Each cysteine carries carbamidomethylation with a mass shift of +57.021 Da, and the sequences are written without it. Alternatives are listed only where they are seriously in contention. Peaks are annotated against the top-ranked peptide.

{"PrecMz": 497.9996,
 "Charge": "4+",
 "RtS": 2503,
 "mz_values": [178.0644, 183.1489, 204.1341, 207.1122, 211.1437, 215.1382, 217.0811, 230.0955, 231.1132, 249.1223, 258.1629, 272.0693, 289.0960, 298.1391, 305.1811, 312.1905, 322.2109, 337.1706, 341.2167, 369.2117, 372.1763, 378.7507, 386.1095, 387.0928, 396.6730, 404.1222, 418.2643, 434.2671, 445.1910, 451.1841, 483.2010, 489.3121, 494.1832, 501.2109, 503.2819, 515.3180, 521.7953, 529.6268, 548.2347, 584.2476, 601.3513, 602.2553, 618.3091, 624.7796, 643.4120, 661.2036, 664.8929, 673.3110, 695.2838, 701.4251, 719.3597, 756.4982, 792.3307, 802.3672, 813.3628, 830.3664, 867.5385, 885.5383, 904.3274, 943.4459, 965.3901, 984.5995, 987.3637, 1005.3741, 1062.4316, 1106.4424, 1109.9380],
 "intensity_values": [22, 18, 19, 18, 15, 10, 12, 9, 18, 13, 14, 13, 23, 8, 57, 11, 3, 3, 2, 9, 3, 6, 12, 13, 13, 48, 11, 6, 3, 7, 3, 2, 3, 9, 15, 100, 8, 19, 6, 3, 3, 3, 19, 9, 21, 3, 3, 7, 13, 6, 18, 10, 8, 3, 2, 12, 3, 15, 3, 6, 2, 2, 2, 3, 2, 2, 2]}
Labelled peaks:
204.1341 → y2 +GK
305.1811 → y3 +T
418.2643 → y4 +I
515.3180 → y5 +P
258.1629 → y5(2+)
643.4120 → y6 +K
322.2109 → y6(2+)
756.4982 → y7 +I
378.7507 → y7(2+)
885.5383 → y8 +E
984.5995 → y9 +V
664.8929 → y12(2+) +KDT
289.0960 → b2 +CQ
404.1222 → b3 +D
661.2036 → b5 +PC
904.3274 → b7 +KD
1005.3741 → b8 +T
434.2671 → y8-18(2+)
272.0693 → b2-17
386.1095 → b3-18
387.0928 → b3-17
987.3637 → b8-18
494.1832 → b8-18(2+)
183.1489 → int. PI-28
211.1437 → int. PI
215.1382 → int. IT
217.0811 → int. DT
312.1905 → int. PIT
369.2117 → int. PITG
445.1910 → int. DTVE
501.2109 → int. DPCK
602.2553 → int. PCKDT
Proposed sequence: CQDPCKDTVEIKPITGK
Chance of being right: 99%
PTMs: only the fixed ones
Formula: C83H141N23O29S2
Theoretical neutral mass: 1987.9707 Da
Precursor mass error: -0.7 ppm
Share of listed intensity explained: 62%
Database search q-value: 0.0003
Protein match: Fibrinogen gamma chain (fgg, A0A1S3RF10)
Species: Salmo salar
Measured neutral mass: 1987.969 Da

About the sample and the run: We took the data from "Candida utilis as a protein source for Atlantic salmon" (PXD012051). Organism of origin: Salmo salar. Protease for the digest: trypsin. Mass spectrometer: Q Exactive.